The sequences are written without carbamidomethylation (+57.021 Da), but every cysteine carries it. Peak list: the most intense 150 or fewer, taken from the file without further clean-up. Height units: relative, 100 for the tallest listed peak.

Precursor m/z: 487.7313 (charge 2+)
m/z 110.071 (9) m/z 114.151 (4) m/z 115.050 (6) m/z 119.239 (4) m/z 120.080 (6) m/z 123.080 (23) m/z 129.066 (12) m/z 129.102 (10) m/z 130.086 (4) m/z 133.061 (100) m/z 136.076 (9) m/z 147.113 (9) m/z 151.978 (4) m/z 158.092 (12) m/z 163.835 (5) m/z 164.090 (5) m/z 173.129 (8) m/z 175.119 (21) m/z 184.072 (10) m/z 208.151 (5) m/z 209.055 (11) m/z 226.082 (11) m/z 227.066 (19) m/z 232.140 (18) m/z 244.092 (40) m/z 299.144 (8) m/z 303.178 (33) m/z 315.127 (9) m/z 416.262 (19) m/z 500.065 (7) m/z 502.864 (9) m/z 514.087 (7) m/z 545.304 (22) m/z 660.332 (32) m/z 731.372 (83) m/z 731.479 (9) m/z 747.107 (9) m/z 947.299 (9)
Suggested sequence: DQADELAGR (firm, 99%)
Elemental formula: C38H63N13O17
Precursor error: +1.6 ppm
Explained intensity: 53%
Bond coverage: 7 of 8
Residues whose order the peaks leave open: D1-Q2
Labelled peaks: 175.119 y1, 232.140 y2, 303.178 y3, 416.262 y4, 545.304 y5, 660.332 y6, 731.372 y7, 244.092 b2, 315.127 b3, 158.092 y1-NH3, 226.082 b2-H2O, 227.066 b2-NH3, 129.066 internal AG

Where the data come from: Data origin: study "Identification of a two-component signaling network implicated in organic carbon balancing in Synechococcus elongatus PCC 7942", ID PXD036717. Organism: Synechococcus elongatus PCC 7942 = FACHB-805. Sample details: strain: PCC 7942; material: cells; genotype: sucrose export strain (CscB-SPS); extract: streptavidin-enriched biotinylated proteins; comparison: ManS-APEX2 bait versus parent strain without fusion. Protease: trypsin. The instrument used was Q Exactive. Processing: isotope clusters collapsed and converted to charge 1; other peaks left as measured.